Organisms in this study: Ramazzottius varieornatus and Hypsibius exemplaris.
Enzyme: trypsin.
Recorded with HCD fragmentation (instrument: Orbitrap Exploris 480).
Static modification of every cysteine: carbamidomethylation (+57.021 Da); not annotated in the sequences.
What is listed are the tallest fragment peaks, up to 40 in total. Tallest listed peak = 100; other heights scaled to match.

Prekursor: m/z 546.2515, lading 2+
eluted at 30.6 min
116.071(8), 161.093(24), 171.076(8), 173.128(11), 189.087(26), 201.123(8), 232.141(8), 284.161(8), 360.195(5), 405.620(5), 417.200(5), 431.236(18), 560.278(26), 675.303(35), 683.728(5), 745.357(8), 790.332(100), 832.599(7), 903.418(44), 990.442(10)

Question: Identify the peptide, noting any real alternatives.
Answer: TSIDDEAQGR
Estimated probability: 0.99

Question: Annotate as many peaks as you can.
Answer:
mz,ion
161.09,a2
171.08,b2-H2O
173.13,int. SI-CO
189.09,b2
201.12,int. SI
232.14,y2
284.16,b3-H2O
360.20,y3
417.20,b4
431.24,y4
560.28,y5
675.30,y6
790.33,y7
903.42,y8
990.44,y9

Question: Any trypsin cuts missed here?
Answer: Missed sites: 0.

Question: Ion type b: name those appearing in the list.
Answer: b2 and b4.

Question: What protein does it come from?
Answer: A to I editase domain-containing protein (BV898_04359, A0A1W0X2U6, Hypsibius exemplaris), residues 773 to 782.

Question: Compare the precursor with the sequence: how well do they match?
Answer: m/z calculated: 546.2518. Resulting error: -0.6 ppm.